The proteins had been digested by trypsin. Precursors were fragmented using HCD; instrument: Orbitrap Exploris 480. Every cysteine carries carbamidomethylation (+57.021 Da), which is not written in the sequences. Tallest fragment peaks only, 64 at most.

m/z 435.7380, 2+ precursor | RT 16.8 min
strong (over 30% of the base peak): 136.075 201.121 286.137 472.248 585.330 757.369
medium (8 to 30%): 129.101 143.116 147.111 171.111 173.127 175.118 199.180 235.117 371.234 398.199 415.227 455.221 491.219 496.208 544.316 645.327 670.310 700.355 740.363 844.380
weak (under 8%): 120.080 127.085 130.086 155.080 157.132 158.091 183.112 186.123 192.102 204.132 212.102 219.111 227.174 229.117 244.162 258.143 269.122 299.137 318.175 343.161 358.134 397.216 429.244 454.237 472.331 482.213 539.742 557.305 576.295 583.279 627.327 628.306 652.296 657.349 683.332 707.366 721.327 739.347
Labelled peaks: y1 = 147.111 | y2 = 204.132 | y3 = 318.175 | y4 = 415.227 | y5 = 472.248 | y6 = 585.330 | y7 = 700.355 | b2 = 171.111 | b3 = 286.137 | y1-H2O = 129.101 | y1-NH3 = 130.086 | y2-H2O = 186.123 | y4-H2O = 397.216 | y4-NH3 = 398.199 | y5-NH3 = 455.221 | y7-NH3 = 683.332 | a2 = 143.116 | a3 = 258.143 | GP-CO internal = 127.085 | GP internal = 155.080 | DL-CO internal = 201.121 | PN internal = 212.102 | DL internal = 229.117 | GPN internal = 269.122 | GDLG internal = 343.161
Likeliest peptide: LGDLGPNGK [0.99]
PTMs: none | Calculated monoisotopic mass: 869.4607 Da | Mass error: +0.9 ppm | Share of listed intensity explained: 48% | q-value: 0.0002 | Stretches of unproven order: L1-G2